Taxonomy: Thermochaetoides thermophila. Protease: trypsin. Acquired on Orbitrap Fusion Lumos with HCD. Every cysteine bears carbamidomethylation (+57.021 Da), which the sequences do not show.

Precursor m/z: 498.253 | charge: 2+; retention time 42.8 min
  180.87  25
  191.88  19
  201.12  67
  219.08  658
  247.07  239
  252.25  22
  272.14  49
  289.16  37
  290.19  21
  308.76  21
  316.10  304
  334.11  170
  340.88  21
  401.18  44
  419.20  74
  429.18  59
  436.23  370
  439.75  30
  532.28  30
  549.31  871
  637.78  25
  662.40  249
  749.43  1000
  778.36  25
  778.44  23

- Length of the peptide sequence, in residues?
  Peptide length = 8 residues.

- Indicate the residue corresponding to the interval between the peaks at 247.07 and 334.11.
  Observed difference: 87.04. Matching residue: serine (S). Residue mass: 87.03.

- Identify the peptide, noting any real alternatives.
  1) DMSILFNR	99%

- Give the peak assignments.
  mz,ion
289.16,y2
436.23,y3
549.31,y4
662.40,y5
749.43,y6
247.07,b2
334.11,b3
272.14,y2-NH3
419.20,y3-NH3
532.28,y4-NH3
316.10,b3-H2O
429.18,b4-H2O
219.08,a2
201.12,int. SI